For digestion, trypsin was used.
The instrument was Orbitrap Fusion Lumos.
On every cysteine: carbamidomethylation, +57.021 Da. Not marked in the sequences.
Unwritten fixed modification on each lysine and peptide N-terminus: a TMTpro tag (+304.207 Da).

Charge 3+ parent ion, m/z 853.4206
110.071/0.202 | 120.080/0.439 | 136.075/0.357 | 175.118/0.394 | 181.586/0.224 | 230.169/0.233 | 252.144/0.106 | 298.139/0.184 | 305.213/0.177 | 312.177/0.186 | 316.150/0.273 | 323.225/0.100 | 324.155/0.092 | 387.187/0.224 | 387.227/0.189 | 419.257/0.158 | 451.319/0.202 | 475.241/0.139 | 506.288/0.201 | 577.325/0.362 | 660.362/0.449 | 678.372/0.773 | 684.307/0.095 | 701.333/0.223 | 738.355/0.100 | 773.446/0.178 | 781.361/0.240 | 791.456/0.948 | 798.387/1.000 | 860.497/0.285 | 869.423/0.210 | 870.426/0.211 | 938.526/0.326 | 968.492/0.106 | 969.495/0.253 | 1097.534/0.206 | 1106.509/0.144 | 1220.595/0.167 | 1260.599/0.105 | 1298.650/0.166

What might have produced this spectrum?
NSATLFSASDYEVAPPEYHR (secure, 99%)

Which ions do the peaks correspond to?
m/z 798.387: y6
m/z 791.456: b5
m/z 678.372: b4
m/z 660.362: b4-18
m/z 120.080: Imm-F
m/z 175.118: y1
m/z 577.325: b3
m/z 136.075: Imm-Y
m/z 938.526: b6
m/z 781.361: y6-17
m/z 701.333: y5
m/z 870.426: y7 13C
m/z 869.423: y7
m/z 1097.534: y9
m/z 110.071: Imm-H
m/z 506.288: b2
m/z 312.177: y2
m/z 773.446: b5-18
m/z 305.213: cleaved tag
m/z 1298.650: b10
m/z 419.257: b1
m/z 475.241: y3
m/z 968.492: y8
m/z 1260.599: y10
m/z 684.307: y5-17
m/z 324.155: internal PPE

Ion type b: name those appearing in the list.
b1, b2, b3, b4, b5, b6 and b10.

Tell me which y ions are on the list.
y1, y2, y3, y5, y6, y7, y8, y9 and y10.